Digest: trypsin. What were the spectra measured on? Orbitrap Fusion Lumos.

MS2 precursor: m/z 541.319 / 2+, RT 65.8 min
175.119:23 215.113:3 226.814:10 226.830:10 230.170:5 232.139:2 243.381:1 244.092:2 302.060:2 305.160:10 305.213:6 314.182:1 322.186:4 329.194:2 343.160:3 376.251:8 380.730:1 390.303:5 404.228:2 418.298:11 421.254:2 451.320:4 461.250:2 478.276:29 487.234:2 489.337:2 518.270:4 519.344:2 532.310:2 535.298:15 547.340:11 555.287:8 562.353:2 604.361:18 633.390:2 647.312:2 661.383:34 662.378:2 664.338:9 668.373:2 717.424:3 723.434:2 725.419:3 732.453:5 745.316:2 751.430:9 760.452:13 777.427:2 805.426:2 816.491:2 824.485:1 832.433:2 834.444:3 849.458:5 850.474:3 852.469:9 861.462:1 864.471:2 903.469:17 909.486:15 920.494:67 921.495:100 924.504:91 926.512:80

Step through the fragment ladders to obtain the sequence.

Converting the precursor at m/z 541.319 (2+) to neutral mass gives 1080.623 Da.

The y ladder begins at 19.018 (water plus a proton) and is read from the C-terminus:
y1 175.119: +156.101 = R
y2 232.139: +57.020 = G
y4 478.276: +246.137 = a gap consistent with F + V
y(n) 664.338: +186.062 = a gap consistent with W, or A + D, or E + G
Between the last y ion and the whole peptide (MH+): 417.29 = L/I with the terminal +304.21

From a start of one proton (1.007), the b ions read from the N-terminal end:
b1 418.298: +417.291 = L/I with the terminal +304.21
b2 489.337: +71.039 = A
b3 604.361: +115.024 = D
b4 751.430: +147.069 = F
The whole peptide (MH+ - H2O) lies 312.19 above the last b ion, matching perhaps R + R

The complement of y 232.139 lies 99.07 from b 751.430: V

Matched to (tmtpro)-LADFVGR, 1080.625 Da calc. Telling L from I takes more than these masses.

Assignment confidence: 0.99
Fragment matches:
ion	m/z
y4	478.276
y1	175.119
b3	604.361
b1	418.298
y6	664.338
b4	751.430
tag ion	305.213
a1	390.303
y2-NH3	215.113
y6-NH3	647.312
y4-NH3	461.250
precursor-H2O²⁺	532.310
a4	723.434
b2	489.337
y2	232.139
y3-NH3	314.182